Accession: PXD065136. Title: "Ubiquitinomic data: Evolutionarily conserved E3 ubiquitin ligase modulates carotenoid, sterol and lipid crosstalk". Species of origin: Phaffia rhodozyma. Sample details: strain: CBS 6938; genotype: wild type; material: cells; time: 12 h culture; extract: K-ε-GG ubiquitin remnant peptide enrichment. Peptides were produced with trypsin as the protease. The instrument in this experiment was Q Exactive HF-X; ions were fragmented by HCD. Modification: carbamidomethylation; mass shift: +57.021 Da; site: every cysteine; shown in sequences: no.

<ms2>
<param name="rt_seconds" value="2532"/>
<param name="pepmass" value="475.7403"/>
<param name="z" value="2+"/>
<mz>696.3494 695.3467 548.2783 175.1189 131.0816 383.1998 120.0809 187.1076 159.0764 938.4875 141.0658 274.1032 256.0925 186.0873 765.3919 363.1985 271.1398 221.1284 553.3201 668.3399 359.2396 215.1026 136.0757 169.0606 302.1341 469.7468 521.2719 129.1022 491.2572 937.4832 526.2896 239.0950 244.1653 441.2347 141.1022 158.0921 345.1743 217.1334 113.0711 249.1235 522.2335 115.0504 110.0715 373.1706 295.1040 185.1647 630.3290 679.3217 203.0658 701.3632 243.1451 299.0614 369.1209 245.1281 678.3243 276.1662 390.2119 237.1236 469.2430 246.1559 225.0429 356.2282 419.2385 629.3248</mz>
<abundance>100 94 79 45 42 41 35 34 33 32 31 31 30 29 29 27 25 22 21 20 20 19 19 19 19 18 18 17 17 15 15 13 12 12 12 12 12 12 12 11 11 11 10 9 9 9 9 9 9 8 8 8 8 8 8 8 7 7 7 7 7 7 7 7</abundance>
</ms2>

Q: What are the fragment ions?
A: 383.1998 (y6++); 120.0809 (F immonium); 186.0873 (b2); 765.3919 (y6); 668.3399 (y5); 136.0757 (Y immonium); 169.0606 (b2-NH3); 521.2719 (y4); 129.1022 (y1-H2O); 244.1653 (y2); 158.0921 (a2)

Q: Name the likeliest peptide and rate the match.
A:
  ANPFYNPK: very likely, 95%

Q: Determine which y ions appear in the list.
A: y2, y4, y5 and y6.

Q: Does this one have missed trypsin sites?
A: None present.

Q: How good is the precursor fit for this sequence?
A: Referenced to the computed m/z of 475.7402, the error is +0.3 ppm.

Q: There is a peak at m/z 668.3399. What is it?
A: m/z 668.3399 = y5; the last 5 residues (FYNPK), charge 1+.